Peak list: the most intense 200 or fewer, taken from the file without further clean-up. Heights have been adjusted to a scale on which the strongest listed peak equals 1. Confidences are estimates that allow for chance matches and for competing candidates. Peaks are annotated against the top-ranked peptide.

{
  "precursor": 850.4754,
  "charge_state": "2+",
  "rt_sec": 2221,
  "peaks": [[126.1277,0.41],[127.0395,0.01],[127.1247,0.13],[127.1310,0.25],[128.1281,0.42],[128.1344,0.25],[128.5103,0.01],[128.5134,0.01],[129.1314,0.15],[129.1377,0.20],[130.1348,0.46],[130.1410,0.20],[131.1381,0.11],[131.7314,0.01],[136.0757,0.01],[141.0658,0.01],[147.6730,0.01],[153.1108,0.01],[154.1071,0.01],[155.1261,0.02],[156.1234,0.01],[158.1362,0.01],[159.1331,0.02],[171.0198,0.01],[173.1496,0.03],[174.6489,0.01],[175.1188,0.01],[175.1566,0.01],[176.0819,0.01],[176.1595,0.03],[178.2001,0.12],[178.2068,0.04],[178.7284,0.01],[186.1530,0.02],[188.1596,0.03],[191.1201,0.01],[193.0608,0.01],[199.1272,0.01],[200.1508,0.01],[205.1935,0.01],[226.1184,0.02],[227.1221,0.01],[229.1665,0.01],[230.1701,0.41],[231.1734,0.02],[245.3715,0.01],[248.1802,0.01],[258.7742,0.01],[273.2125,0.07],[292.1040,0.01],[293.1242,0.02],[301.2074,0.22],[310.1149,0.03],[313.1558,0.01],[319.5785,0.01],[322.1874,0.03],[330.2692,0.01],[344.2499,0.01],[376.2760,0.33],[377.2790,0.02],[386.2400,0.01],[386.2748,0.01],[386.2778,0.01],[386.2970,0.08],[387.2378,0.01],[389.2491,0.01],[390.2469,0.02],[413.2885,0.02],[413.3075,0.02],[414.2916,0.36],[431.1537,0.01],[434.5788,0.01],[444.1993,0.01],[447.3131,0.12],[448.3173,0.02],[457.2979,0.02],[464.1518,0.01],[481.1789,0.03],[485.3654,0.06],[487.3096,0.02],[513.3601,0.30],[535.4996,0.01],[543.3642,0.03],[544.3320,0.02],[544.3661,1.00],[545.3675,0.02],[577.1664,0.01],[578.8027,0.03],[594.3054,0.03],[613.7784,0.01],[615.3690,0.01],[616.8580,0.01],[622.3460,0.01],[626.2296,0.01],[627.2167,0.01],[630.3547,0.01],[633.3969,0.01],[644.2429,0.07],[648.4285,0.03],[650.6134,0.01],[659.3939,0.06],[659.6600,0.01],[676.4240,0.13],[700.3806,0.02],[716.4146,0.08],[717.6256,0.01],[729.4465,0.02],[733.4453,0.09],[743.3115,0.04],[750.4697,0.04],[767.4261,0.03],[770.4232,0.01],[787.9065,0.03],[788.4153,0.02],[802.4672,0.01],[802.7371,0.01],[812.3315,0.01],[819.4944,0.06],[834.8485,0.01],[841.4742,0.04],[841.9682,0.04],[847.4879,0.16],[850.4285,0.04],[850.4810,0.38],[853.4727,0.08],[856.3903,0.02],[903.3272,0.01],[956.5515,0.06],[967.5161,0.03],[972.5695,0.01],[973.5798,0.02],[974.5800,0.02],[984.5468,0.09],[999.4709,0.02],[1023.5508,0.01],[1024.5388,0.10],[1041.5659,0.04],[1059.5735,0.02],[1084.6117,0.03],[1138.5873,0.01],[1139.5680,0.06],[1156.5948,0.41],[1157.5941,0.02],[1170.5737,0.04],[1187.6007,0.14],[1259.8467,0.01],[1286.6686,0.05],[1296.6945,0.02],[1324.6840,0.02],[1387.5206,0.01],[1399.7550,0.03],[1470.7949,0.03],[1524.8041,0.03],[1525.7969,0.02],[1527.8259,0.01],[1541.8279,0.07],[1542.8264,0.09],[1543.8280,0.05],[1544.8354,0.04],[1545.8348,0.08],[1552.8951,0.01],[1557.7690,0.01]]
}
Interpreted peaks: 544.3661: y3+; 130.1348: reporter; 128.1281: reporter; 1156.5948: b9+; 230.1701: cleaved tag; 126.1277: reporter; 850.4810: parent++; 414.2916: b2+; 376.2760: y1+; 513.3601: b3+; 128.1344: reporter; 127.1310: reporter; 301.2074: b1+; 129.1377: reporter; 130.1410: reporter; 847.4879: b6+; 129.1314: reporter; 1187.6007: y9+; 127.1247: reporter; 676.4240: b4+; 447.3131: y2+; 131.1381: reporter; 1024.5388: y8+; 984.5468: b7+; 733.4453: b5+; 716.4146: y5+; 386.2970: a2+; 853.4727: y6+; 273.2125: a1+; 1139.5680: b9-NH3+; 956.5515: a7+; 485.3654: a3+; 819.4944: a6+; 659.3939: y4+; 1286.6686: y10+; 841.9682: parent-NH3++; 1041.5659: b8+; 1170.5737: y9-NH3+; 841.4742: parent-H2O++; 310.1149: internal HGD; 578.8027: b9++; 1399.7550: y11+; 967.5161: y7+; 648.4285: a4+; 594.3054: y9++; 545.3675: y3+ iso1; 377.2790: y1+ iso1; 1157.5941: b9+ iso1; 700.3806: y11++; 1324.6840: b11+; 231.1734: cleaved tag iso1; 448.3173: y2+ iso1; 1296.6945: a11+; 1138.5873: b9-H2O+; 1023.5508: b8-H2O+; 136.0757: Y immonium
Proposed sequence: (tmt)-ALVYGNHGDPAK(tmt) [90%]
Modified residues: a TMT 6/10/11-plex tag on the N-terminus and a TMT 6/10/11-plex tag on K12; Bond coverage: 11 of 11

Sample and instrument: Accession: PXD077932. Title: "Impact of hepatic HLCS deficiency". The sample analysed here came from Mus musculus. Sample conditions: run type: fraction series; material: liver; genotype: Hlcs floxed; time: 24 h fasted; tmt mix: eGFP-injected control and iCre-injected Hlcs liver knockout; fraction: 7. enzyme=trypsin. Precursors were fragmented using HCD; instrument: Orbitrap Fusion Lumos.